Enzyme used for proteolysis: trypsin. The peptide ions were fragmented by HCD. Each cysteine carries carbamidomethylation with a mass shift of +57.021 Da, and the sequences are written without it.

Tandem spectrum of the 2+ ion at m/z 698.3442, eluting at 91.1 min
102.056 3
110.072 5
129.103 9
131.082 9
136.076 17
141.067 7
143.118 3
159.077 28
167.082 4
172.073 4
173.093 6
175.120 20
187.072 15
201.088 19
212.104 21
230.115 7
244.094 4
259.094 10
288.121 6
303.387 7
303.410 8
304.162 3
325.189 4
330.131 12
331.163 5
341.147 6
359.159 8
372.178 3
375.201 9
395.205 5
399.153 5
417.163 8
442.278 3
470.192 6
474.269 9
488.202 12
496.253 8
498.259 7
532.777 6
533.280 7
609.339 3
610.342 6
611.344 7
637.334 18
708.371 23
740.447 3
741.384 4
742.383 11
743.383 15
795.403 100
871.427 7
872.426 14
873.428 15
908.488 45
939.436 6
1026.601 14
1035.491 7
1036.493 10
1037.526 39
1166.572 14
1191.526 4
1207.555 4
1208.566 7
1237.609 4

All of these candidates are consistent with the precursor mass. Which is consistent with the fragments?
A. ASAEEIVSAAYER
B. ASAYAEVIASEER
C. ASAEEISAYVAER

The answer is ASAEEISAYVAER, option C. Totals of matched b and y ions: 11 for A, 6 for B and 15 for C.

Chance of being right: 99%
Interpreted peaks: 102.056 immonium E, 131.082 a2, 136.076 immonium Y, 141.067 b2-H2O, 159.077 b2, 173.093 internal AE-CO, 175.120 y1, 201.088 internal AE, 212.104 b3-H2O, 230.115 b3, 259.094 internal EE, 288.121 internal SAE, 304.162 y2, 330.131 internal AEE, 331.163 a4, 341.147 b4-H2O, 359.159 b4, 372.178 internal EEI, 375.201 y3, 417.163 internal SAEE, 470.192 b5-H2O, 474.269 y4, 488.202 b5, 637.334 y5, 708.371 y6, 795.403 y7, 908.488 y8, 1037.526 y9, 1166.572 y10, 1237.609 y11